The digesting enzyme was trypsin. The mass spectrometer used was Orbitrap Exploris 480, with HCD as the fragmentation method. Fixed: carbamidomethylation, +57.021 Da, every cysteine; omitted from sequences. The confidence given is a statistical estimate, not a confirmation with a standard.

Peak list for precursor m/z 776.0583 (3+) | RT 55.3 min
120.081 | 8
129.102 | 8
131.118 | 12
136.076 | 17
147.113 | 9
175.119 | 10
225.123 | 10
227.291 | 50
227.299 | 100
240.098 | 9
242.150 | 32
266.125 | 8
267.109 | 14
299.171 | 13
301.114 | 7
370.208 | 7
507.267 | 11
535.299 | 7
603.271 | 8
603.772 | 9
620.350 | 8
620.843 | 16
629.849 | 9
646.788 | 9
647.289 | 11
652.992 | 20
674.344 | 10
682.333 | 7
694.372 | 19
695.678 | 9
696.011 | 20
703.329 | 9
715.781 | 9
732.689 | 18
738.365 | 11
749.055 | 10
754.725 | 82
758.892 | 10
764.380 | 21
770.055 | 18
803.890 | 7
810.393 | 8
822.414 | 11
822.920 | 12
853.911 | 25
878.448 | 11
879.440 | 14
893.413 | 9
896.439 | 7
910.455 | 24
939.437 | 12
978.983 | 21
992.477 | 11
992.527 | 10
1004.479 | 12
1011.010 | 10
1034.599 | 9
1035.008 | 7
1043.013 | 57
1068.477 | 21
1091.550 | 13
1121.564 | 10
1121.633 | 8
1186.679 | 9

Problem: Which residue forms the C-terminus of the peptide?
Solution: Arginine [R].

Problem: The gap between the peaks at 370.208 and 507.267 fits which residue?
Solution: The step is 137.059; histidine (H) has residue mass 137.059 and matches it.

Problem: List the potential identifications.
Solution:
  LQGAHLTSILSHEEQM(+15.99)FVNR	near certain

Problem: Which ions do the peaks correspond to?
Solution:
120.081 immonium F
175.119 y1
225.123 b2-17
242.150 b2
266.125 GAH internal
267.109 HE internal
299.171 b3
370.208 b4
507.267 b5
535.299 y4
603.271 y9^2
603.772 y9^2 M+1
620.350 b6
620.843 b12-18^2
629.849 b12^2
646.788 y10^2
647.289 y10^2 M+1
682.333 y5
694.372 b13^2
695.678 y18^3
696.011 y18^3 M+1
703.329 y11^2
738.365 y19^3
754.725 precursor-64^3
758.892 b14^2
770.055 precursor-18^3
810.393 y6
822.920 b15^2
853.911 y14^2
896.439 b16^2
910.455 y15^2
939.437 y7
978.983 y16^2
1004.479 y8-64
1011.010 y18-64^2
1034.599 b10
1043.013 y18^2
1068.477 y8
1121.633 b11